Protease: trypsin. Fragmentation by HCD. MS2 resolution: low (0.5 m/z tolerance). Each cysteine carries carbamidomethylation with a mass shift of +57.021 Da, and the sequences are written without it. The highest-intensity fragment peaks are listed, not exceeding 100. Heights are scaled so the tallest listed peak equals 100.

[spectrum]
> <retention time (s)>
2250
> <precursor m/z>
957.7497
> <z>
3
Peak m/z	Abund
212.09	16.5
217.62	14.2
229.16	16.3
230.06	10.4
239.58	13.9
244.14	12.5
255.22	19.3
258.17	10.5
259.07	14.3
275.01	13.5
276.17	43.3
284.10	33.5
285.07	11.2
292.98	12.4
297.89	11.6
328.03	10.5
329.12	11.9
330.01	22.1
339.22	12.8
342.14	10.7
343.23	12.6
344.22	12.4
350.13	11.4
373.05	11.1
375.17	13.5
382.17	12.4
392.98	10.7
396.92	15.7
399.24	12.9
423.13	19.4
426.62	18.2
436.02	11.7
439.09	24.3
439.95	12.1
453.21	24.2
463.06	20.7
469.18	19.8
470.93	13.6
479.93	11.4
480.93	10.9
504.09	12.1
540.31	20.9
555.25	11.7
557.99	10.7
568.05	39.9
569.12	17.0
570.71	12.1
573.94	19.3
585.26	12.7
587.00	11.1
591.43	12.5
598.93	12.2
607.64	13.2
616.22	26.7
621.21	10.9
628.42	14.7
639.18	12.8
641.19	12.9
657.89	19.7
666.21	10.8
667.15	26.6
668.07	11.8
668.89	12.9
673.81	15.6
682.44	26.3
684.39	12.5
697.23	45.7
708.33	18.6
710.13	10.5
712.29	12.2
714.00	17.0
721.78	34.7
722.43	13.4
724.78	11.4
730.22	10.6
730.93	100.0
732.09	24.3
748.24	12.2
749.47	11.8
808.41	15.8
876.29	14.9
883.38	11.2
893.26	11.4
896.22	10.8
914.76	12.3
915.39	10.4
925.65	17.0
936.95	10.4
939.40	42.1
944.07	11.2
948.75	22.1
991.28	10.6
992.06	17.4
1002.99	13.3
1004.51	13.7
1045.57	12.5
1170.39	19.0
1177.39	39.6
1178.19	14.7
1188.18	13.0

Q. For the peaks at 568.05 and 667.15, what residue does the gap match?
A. Gap: 99.10 | Match: valine (V) | Residue mass: 99.07

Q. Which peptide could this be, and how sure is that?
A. M[+15.9949]QYEVTQNNGTEPPFQNEYWDHK
Reliability: 99%

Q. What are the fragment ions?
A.
276.17 → b2+
284.10 → y2+
399.24 → y3+
439.09 → b3+
568.05 → b4+
569.12 → b4+ isotope
585.26 → y4+
667.15 → b5+
668.07 → b5+ isotope
697.23 → b12-H2O++
721.78 → y11-H2O++
730.93 → y11++
748.24 → y5+
896.22 → b7+
991.28 → y7+

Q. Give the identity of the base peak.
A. The ion y11++ gives the peak at m/z 730.93; it corresponds to the last 11 residues (PPFQNEYWDHK), charge 2+.